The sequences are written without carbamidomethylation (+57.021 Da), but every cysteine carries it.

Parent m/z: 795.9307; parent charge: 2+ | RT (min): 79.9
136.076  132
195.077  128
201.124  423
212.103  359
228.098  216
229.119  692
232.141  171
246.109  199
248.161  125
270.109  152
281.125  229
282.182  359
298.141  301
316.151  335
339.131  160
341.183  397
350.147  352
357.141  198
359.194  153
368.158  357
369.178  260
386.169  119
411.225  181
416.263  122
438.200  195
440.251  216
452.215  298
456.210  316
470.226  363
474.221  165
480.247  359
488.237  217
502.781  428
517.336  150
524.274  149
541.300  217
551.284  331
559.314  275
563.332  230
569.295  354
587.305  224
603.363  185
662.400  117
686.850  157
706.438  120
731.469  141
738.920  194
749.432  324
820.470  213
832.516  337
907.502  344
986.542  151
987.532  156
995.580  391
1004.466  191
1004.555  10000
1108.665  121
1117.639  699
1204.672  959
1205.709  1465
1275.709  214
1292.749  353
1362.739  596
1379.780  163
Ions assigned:
  201.12 a2
  228.10 int. SAS-H2O
  229.12 b2
  232.14 y2
  246.11 int. SAS
  298.14 b3-H2O
  316.15 b3
  359.19 int. SASL
  369.18 b4-H2O
  416.26 y4
  456.21 b5-H2O
  474.22 b5
  502.78 y10++
  559.31 a6
  563.33 y5
  569.30 b6-H2O
  587.31 b6
  662.40 y6
  749.43 y7
  820.47 y8
  907.50 y9
  986.54 y10-H2O
  987.53 y10-NH3
  1004.56 y10
  1117.64 y11
  1204.67 y12
  1275.71 y13
  1362.74 y14
Hits:
1. VESASLPSASVFALGR (confidence 0.99)
PTMs: none
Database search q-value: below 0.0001
Observed mass: 1589.847 Da

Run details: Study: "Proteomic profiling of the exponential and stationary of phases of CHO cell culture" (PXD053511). Sample origin: Cricetulus griseus. Sample details: strain: CHO-K1GS (non-antibody producing); material: cell pellet; medium: CD FortiCHO with 4 mM L-glutamine; treatment: cycloheximide before harvest; dose: 100 µg/ml for 5 min; time: 96 h (exponential phase). The peptides result from digestion with trypsin. Fragmentation: HCD; instrument: Orbitrap Eclipse.